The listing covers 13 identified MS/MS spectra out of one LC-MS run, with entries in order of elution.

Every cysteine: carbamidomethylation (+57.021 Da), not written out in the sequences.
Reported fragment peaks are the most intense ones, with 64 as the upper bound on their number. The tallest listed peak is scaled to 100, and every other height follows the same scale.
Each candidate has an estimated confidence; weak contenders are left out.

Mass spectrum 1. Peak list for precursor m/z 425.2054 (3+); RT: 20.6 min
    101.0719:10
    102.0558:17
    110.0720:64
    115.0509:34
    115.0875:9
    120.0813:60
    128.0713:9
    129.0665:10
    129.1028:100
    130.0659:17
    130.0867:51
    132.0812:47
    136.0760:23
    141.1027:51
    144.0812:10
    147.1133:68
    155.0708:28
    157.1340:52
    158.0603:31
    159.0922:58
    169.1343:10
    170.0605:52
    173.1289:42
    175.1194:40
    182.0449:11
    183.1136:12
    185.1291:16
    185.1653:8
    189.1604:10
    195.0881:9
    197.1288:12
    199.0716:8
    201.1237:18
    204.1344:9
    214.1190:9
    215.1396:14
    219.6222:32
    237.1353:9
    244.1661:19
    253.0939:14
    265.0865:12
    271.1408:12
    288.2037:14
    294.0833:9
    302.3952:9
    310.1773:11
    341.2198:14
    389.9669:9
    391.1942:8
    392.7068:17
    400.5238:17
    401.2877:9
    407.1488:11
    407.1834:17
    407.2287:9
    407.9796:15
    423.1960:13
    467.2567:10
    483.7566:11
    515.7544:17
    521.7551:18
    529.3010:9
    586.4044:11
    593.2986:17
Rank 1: WK(gg)DHADM(ox)LK - confident, 98%
Order not fixed by the main ion series: W1-K2, D3-H4, A5-D6, M7-L8
Annotation: 110.07 [Imm-H], 129.10 [y1-H2O], 130.09 [y1-NH3], 147.11 [y1], 159.09 [Imm-W], 391.19 [y7-CH4SO++], 407.23 [y3], 423.20 [y7++], 529.30 [y5-CH4SO], 593.30 [y5]

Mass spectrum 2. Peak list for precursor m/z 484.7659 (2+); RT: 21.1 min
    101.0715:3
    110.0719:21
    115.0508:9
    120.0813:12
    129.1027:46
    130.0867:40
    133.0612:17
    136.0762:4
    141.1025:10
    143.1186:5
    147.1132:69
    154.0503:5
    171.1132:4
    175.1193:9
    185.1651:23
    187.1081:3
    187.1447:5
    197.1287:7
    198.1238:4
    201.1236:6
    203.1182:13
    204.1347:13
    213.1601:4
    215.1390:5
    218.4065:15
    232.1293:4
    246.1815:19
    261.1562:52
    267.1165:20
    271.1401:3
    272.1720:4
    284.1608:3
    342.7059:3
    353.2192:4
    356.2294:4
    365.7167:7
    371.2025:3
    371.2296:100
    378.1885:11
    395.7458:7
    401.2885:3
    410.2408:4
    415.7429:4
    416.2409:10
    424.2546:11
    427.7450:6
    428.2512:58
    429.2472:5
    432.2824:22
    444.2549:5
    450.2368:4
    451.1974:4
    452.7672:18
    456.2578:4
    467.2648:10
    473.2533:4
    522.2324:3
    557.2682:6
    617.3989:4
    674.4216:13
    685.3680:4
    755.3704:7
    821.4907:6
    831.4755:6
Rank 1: M(ox)FK(gg)SVVK - confident, 99%
Order not fixed by the main ion series: S4-V5
Annotation: 120.08 [Imm-F], 129.10 [y1-H2O], 130.09 [y1-NH3], 147.11 [y1], 246.18 [y2], 267.12 [a2], 429.25 [internal K(gg)SV], 432.28 [y4], 452.77 [precursor-CH4SO++], 473.25 [b3-CH4SO], 674.42 [y5], 821.49 [y6]

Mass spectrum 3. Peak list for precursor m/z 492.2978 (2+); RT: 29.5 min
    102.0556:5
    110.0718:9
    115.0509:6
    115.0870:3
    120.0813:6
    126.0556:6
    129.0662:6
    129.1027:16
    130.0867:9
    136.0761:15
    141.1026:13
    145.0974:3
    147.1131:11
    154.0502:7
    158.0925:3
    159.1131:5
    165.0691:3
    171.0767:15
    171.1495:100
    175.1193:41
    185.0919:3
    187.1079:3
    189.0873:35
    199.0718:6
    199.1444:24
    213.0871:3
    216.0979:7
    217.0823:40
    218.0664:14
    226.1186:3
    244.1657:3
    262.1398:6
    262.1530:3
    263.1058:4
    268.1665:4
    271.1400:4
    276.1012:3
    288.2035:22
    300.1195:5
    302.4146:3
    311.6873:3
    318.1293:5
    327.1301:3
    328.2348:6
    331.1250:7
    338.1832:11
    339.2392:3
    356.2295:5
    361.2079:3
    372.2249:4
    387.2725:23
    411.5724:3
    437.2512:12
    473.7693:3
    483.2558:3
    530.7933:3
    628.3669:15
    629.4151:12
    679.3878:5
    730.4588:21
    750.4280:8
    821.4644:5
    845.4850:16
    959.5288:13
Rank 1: K(gg)IGPLVDK - fairly confident, 90%
Order not fixed by the main ion series: K1-I2, G3-L5
Annotation: 129.10 [y1-H2O], 130.09 [y1-NH3], 147.11 [y1], 262.14 [y2], 328.23 [a2], 356.23 [b2], 361.21 [y3], 628.37 [y6]

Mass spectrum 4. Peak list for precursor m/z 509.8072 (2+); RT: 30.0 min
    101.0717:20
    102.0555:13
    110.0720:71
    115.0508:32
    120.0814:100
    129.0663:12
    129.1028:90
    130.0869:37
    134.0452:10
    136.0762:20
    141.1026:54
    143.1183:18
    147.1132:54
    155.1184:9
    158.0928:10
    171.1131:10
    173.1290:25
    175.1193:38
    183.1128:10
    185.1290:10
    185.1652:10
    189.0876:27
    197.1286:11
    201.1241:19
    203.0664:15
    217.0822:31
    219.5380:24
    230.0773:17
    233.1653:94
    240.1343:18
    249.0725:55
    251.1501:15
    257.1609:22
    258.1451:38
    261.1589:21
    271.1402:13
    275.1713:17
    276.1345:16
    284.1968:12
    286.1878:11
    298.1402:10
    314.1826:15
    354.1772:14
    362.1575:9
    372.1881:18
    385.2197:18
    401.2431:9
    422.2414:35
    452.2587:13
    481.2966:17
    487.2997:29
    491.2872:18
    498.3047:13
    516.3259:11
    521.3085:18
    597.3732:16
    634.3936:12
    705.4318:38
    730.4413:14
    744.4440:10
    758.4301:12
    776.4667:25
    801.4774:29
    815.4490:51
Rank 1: K(gg)AAIVFQK - confident, 99%
Order not fixed by the main ion series: none
Annotation: 101.07 [Imm-Q], 120.08 [Imm-F], 129.10 [y1-H2O], 130.09 [y1-NH3], 147.11 [y1], 257.16 [y2-H2O], 258.15 [y2-NH3], 261.16 [y4++], 275.17 [y2], 284.20 [internal AIV], 286.19 [a2], 314.18 [b2], 385.22 [b3], 422.24 [y3], 498.30 [b4], 521.31 [y4], 597.37 [b5], 634.39 [y5], 705.43 [y6], 744.44 [b6], 776.47 [y7]

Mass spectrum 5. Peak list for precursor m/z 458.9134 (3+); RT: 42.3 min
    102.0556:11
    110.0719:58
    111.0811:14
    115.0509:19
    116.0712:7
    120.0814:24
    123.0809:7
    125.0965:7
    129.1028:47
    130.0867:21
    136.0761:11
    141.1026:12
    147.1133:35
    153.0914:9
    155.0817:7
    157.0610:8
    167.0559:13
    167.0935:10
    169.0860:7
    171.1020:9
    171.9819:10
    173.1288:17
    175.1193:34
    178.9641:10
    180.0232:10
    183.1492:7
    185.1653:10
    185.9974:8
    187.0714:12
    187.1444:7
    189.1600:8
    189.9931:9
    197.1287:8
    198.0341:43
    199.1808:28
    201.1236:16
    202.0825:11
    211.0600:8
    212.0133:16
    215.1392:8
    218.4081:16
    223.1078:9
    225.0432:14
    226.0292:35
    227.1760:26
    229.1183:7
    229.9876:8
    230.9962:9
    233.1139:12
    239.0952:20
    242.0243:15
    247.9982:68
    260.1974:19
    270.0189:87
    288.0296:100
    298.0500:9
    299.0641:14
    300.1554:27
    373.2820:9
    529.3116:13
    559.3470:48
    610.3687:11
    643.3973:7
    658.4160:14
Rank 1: SNK(gg)DGTVGELLK - fairly confident, 90%
Order not fixed by the main ion series: S1-N2, K3-T6, G8-E9
Annotation: 102.06 [Imm-E], 129.10 [y1-H2O], 130.09 [y1-NH3], 147.11 [y1], 187.14 [y3++], 202.08 [b2], 260.20 [y2], 373.28 [y3], 559.35 [y5], 658.42 [y6]

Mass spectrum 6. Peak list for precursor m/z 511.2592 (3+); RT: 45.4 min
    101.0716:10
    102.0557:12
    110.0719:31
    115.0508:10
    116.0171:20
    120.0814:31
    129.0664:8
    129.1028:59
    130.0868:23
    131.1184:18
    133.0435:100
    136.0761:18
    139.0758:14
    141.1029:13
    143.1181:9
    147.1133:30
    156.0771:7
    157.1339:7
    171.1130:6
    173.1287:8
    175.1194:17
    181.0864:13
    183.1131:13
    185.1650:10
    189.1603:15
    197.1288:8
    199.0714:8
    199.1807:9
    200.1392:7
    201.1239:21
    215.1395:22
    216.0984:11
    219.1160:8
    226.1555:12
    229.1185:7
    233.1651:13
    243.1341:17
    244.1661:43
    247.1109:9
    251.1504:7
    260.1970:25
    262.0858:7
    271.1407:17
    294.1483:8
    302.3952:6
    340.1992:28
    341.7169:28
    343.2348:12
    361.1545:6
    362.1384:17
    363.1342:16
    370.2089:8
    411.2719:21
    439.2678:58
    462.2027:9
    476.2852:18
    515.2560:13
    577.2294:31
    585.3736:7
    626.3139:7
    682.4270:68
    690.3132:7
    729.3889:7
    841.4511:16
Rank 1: TNM(ox)VDLCPK(gg)VPK - confident, 99%
Order not fixed by the main ion series: T1-N2
Annotation: 129.10 [y1-H2O], 130.09 [y1-NH3], 133.04 [Imm-C(cam)], 147.11 [y1], 199.07 [b2-NH3], 216.10 [b2], 226.16 [y2-H2O], 244.17 [y2], 341.72 [y5++], 343.23 [y3], 361.15 [internal NM(ox)V], 362.14 [internal M(ox)VD], 363.13 [b3], 439.27 [internal PK(gg)V], 462.20 [b4], 577.23 [b5], 585.37 [y4], 626.31 [b6-CH4SO], 682.43 [y5], 690.31 [b6]

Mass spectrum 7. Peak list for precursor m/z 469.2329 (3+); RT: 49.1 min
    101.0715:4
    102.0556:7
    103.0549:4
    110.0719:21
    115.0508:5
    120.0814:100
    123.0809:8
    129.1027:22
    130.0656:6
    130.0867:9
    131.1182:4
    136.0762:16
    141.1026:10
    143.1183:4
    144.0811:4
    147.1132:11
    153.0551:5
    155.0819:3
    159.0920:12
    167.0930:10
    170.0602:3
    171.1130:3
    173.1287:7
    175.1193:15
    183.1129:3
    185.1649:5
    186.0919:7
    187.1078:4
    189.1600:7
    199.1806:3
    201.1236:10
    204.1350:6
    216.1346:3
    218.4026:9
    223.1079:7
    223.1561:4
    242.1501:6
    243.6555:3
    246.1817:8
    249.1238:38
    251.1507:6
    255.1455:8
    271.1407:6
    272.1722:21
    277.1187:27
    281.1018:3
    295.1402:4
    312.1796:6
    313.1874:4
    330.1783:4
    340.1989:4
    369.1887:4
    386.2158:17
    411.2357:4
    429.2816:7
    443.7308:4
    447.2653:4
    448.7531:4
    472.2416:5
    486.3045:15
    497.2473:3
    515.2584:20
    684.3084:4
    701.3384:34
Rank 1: FEVSK(gg)WENPR - confident, 99%
Order not fixed by the main ion series: F1-E2, V3-S4
Annotation: 102.06 [Imm-E], 120.08 [Imm-F], 159.09 [Imm-W], 175.12 [y1], 187.11 [internal VS], 249.12 [a2], 255.15 [y2-NH3], 272.17 [y2], 277.12 [b2], 330.18 [internal SK(gg)], 369.19 [y3-NH3], 386.22 [y3], 472.24 [y6++], 497.25 [y4-H2O], 515.26 [y4], 684.31 [y5-NH3], 701.34 [y5]

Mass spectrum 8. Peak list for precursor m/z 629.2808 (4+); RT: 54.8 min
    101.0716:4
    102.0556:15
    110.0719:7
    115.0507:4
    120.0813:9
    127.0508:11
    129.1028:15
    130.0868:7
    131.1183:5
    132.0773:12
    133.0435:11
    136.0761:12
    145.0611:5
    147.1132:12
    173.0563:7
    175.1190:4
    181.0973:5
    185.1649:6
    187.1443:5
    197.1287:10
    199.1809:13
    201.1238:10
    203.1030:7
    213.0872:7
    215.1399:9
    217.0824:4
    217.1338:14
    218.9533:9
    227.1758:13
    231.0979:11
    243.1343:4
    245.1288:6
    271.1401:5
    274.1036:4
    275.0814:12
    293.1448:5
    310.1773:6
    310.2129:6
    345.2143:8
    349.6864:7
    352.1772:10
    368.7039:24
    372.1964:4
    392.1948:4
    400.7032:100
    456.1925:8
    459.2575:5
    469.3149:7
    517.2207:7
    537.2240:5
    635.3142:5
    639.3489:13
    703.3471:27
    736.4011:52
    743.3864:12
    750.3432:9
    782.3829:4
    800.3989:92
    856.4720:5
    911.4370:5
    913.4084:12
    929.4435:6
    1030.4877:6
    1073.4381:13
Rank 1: GDNPFPK(gg)NADGTICYDSTHYK - fairly confident, 90%
Order not fixed by the main ion series: G1-D2, N3-I13, S17-H19
Annotation: 110.07 [Imm-H], 120.08 [Imm-F], 129.10 [y1-H2O], 130.09 [y1-NH3], 133.04 [Imm-C(cam)], 136.08 [Imm-Y], 145.06 [a2], 147.11 [y1], 173.06 [b2], 310.18 [y2], 537.22 [y8++], 635.31 [y5], 750.34 [y6], 913.41 [y7], 1073.44 [y8]

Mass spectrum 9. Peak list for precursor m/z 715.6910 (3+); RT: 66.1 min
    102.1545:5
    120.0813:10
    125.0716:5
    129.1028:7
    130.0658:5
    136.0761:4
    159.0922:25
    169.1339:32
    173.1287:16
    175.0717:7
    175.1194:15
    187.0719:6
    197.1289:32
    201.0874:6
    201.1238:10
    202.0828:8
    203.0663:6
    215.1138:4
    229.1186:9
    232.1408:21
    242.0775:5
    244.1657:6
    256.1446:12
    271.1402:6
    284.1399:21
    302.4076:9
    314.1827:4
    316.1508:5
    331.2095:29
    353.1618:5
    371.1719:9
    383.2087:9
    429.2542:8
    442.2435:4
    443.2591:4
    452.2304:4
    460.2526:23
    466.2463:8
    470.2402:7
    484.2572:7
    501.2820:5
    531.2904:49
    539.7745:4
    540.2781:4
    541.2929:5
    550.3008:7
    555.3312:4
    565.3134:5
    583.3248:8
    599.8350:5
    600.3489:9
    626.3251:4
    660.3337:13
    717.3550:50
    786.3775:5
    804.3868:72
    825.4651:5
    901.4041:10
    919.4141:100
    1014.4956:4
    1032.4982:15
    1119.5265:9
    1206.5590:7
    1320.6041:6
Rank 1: VPWSLK(gg)NSSIDSGEAEVGR - confident, 99%
Order not fixed by the main ion series: V1-P2
Annotation: 159.09 [Imm-W], 169.13 [a2], 173.13 [internal SL-CO], 175.07 [internal SS], 175.12 [y1], 187.07 [internal GE], 197.13 [b2], 201.09 [internal EA], 201.12 [internal SL], 202.08 [internal NS], 203.07 [internal DS], 215.11 [y2-NH3], 229.12 [internal ID], 232.14 [y2], 256.14 [internal PW-CO], 284.14 [internal PW], 314.18 [y3-NH3], 316.15 [internal SID], 331.21 [y3], 353.16 [internal PWS-H2O], 371.17 [internal PWS], 383.21 [b3], 442.24 [y4-H2O], 443.26 [internal SLK(gg)], 452.23 [b4-H2O], 460.25 [y4], 470.24 [b4], 484.26 [internal PWSL], 531.29 [y5], 555.33 [a5], 565.31 [b5-H2O], 583.32 [b5], 660.33 [y6], 717.36 [y7], 786.38 [y8-H2O], 804.39 [y8], 825.47 [b6], 901.40 [y9-H2O], 919.41 [y9], 1014.50 [y10-H2O], 1032.50 [y10], 1119.53 [y11], 1206.56 [y12], 1320.60 [y13]

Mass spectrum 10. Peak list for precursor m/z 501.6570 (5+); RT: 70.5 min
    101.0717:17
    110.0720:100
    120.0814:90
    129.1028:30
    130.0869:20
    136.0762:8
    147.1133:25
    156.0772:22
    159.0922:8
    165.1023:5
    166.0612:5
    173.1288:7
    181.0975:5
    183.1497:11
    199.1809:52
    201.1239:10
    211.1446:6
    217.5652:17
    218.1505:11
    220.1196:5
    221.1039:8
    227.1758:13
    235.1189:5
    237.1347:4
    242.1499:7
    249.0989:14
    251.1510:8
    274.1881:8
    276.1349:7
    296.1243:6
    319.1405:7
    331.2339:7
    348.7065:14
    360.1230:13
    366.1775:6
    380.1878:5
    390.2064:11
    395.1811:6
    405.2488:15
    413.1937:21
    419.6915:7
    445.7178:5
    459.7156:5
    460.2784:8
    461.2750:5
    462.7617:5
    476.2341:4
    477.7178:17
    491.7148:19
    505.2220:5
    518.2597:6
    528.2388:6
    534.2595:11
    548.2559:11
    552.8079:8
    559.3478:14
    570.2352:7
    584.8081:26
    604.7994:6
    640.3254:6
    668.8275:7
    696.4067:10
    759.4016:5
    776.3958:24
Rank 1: FQHPSTM(ox)HILQPM(ox)DIHVELAK - confident, 99%
Order not fixed by the main ion series: F1-Q2, P4-H8, P12-M13
Annotation: 101.07 [Imm-Q], 110.07 [Imm-H], 120.08 [Imm-F], 129.10 [y1-H2O], 130.09 [y1-NH3], 147.11 [y1], 199.18 [internal IL-CO], 201.12 [y2-NH3], 218.15 [y2], 227.18 [internal IL], 235.12 [internal HP], 237.13 [internal HV], 242.15 [internal LQ], 251.15 [internal HI], 276.13 [b2], 331.23 [y3], 348.71 [y6++], 360.12 [internal PM(ox)D], 366.18 [internal DIH], 390.21 [y10+++], 395.18 [b3-H2O], 405.25 [y7++], 413.19 [b3], 460.28 [y4], 462.76 [y8++], 491.71 [b8++], 548.26 [b9++], 552.81 [y10-CH4SO++], 559.35 [y5], 570.24 [internal PSTM(ox)H], 584.81 [y10++], 604.80 [b10++], 640.33 [y11-NH3++], 668.83 [b11++], 696.41 [y6]

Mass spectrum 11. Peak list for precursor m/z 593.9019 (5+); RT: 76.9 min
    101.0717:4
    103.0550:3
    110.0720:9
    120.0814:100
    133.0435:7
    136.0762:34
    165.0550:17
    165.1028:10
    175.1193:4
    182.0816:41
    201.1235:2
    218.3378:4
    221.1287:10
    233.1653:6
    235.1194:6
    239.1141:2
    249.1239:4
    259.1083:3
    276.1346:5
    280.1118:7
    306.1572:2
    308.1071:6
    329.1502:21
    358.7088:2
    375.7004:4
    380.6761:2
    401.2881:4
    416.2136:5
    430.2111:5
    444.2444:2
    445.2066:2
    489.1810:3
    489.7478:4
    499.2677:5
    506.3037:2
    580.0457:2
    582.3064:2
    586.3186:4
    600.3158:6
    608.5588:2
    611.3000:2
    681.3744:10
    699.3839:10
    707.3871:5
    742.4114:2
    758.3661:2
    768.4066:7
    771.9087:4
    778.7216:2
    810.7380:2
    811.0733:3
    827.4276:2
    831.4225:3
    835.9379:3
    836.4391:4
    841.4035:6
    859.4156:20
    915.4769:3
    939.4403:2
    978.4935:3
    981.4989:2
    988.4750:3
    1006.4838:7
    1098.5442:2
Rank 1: FQFLPHAYYQQEK(gg)CLRPEDILR - confident, 99%
Order not fixed by the main ion series: F1-Q2, F3-L4, P5-H6, A7-Y8, L15-R16, P17-D19
Annotation: 101.07 [Imm-Q], 110.07 [Imm-H], 120.08 [Imm-F], 133.04 [Imm-C(cam)], 136.08 [Imm-Y], 175.12 [y1], 235.12 [internal PH], 259.11 [b2-NH3], 276.13 [b2], 306.16 [internal PHA], 401.29 [y3], 506.30 [y8++], 586.32 [y9++], 600.32 [y13+++], 707.39 [y10++], 742.41 [y6], 771.91 [y11++], 810.74 [y18+++], 811.07 [y18+++ 13C], 827.43 [y12-NH3++], 835.94 [y12++], 836.44 [y12++ 13C], 981.50 [y14++], 1098.54 [y16++]
Probable co-eluting peptide: TFLHTVCFY [z=2] - 182.08 [y1], 249.12 [b2], 329.15 [y2], 489.18 [y3], 499.27 [b4], 699.38 [b6], 859.42 [b7], 939.44 [y7], 1006.48 [b8]

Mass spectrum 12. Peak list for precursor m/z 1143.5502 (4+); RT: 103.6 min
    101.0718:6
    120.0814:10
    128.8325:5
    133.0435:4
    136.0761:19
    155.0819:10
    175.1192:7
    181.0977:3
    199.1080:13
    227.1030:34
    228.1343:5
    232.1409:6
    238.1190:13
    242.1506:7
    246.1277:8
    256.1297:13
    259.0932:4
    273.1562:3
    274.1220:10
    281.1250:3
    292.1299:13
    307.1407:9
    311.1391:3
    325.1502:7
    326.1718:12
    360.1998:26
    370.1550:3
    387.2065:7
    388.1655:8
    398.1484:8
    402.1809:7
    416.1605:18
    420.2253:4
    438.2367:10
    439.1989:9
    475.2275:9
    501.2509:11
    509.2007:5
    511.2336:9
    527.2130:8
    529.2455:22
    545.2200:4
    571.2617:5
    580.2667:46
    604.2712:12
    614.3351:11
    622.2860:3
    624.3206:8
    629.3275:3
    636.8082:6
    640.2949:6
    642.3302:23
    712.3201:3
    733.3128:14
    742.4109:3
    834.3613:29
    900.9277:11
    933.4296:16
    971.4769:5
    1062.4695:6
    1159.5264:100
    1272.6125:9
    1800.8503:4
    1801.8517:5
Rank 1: EEANTIAK(gg)SDLLQCLQYQFYQIPGTCLLPEVTEEDQGR - fairly confident, 90%
Order not fixed by the main ion series: A3-T5, I6-K8, S9-L27
Annotation: 101.07 [Imm-Q], 120.08 [Imm-F], 133.04 [Imm-C(cam)], 136.08 [Imm-Y], 155.08 [internal PG], 175.12 [y1], 199.11 [internal PE-CO], 227.10 [internal PE], 232.14 [y2], 238.12 [y4++], 242.15 [internal LQ], 246.13 [internal CL-CO], 256.13 [internal PGT], 259.09 [b2], 274.12 [internal CL], 292.13 [internal QY], 311.14 [internal FY], 326.17 [internal PEV], 360.20 [y3], 387.21 [internal CLL], 402.18 [internal LQC], 416.16 [internal PGTC], 439.20 [internal YQF], 475.23 [y4], 527.21 [b5-H2O], 529.25 [internal PGTCL], 545.22 [b5], 571.26 [y10-H2O++], 580.27 [y10++], 604.27 [y5], 636.81 [y11++], 640.29 [b6-H2O], 642.33 [internal PGTCLL], 712.32 [b7-NH3], 733.31 [y6], 834.36 [y7], 933.43 [y8], 971.48 [b8], 1062.47 [y9], 1159.53 [y10], 1272.61 [y11]

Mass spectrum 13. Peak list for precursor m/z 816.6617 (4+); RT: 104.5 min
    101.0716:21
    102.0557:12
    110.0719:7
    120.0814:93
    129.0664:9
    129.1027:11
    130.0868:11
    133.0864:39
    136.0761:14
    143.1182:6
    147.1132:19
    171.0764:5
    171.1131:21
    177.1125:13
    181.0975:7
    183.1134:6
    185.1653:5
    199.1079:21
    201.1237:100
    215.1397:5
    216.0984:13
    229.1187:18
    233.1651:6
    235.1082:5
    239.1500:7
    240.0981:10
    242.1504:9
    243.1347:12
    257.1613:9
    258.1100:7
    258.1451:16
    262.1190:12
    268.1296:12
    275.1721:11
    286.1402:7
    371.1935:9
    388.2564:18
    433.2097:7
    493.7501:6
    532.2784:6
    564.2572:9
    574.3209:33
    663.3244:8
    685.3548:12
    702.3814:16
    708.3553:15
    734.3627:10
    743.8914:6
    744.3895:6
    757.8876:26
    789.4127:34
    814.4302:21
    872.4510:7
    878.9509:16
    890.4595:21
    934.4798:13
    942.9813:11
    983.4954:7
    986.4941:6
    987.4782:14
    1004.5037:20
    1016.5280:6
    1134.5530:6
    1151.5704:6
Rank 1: DLPTSFVK(gg)EIHDFVLEQFNTSQGELQK - fairly confident, 90%
Order not fixed by the main ion series: D1-L2, P3-Q17, G23-E24
Annotation: 101.07 [Imm-Q], 102.06 [Imm-E], 110.07 [Imm-H], 120.08 [Imm-F], 129.10 [y1-H2O], 130.09 [y1-NH3], 147.11 [y1], 171.11 [internal PT-CO], 181.10 [internal PT-H2O], 199.11 [internal PT], 201.12 [a2], 215.14 [internal EI-CO], 216.10 [internal NT], 229.12 [b2], 235.11 [internal SF], 240.10 [internal EQ-H2O], 242.15 [internal LQ], 243.13 [internal EI], 257.16 [y2-H2O], 258.11 [internal EQ], 258.15 [y2-NH3], 262.12 [internal FN], 268.13 [internal PTS-H2O], 275.17 [y2], 286.14 [internal PTS], 371.19 [internal LEQ], 388.26 [y3], 433.21 [internal PTSF], 493.75 [y9-H2O++], 532.28 [internal PTSFV], 574.32 [y5], 685.35 [y6-NH3], 702.38 [y6], 789.41 [y7], 872.45 [y8-H2O], 890.46 [y8], 986.49 [y9-H2O], 987.48 [y9-NH3], 1004.50 [y9], 1134.55 [y10-NH3], 1151.57 [y10]
Probable co-eluting peptide: FIECYIAEQNM(ox)VSIAVGCATR [z=3] - 564.26 [y5], 663.32 [y6], 734.36 [y7], 934.48 [y9]

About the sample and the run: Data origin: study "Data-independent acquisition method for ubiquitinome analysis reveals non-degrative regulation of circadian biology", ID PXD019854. This sample is of Homo sapiens origin. Experimental condition: strain: U2OS; material: cells; treatment: MG132 (proteasome inhibitor); dose: 10 µM; time: 4 h; medium: DMEM with 10% fetal bovine serum; extract: diGly (K-ε-GG) antibody enrichment; fraction: pool P1. Proteolytic enzyme: trypsin. The spectra come from Q Exactive, and fragmentation was by HCD.